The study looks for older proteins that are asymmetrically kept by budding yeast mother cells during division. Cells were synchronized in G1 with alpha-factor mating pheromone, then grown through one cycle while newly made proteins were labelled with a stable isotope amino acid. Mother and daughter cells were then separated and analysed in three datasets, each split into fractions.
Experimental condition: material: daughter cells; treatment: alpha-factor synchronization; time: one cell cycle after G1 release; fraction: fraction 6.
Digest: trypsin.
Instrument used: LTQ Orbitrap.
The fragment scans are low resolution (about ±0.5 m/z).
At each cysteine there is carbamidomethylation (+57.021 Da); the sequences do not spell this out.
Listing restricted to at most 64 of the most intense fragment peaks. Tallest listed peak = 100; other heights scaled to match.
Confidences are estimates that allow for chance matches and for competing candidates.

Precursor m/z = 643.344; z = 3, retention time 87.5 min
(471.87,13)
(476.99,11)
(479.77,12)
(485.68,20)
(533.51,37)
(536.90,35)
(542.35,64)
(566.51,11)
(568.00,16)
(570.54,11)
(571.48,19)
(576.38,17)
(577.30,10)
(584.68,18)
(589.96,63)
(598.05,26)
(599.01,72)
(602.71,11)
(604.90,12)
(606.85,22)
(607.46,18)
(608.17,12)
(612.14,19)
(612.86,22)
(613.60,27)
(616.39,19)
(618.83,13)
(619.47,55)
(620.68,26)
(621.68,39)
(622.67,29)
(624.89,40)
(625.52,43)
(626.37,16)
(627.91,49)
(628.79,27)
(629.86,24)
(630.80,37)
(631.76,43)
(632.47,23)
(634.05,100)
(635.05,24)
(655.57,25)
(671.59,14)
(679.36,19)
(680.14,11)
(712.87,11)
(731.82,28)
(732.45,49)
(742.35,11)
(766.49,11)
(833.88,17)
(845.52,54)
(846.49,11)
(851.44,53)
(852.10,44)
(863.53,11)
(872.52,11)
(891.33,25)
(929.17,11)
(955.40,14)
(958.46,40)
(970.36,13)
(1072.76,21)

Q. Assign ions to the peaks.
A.
ion	m/z
y5	619.47
y6 +I	732.45
y7 +L	845.52
y8 +I	958.46
y8++	479.77
b9++	542.35
b10++ +L	599.01
b11++ +I	655.57
b12++ +D	712.87
b6-H2O	742.35
y7 iso1	846.49

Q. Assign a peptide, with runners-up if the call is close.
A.
* KCQTQNPLILIDEIDK (prob. 99%)

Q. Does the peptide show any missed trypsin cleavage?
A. 1; cleavage was missed after K1.

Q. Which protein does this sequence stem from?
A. Lon protease homolog, mitochondrial (PIM1, P36775), residues 688 to 703.

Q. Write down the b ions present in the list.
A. b9, b10, b11 and b12.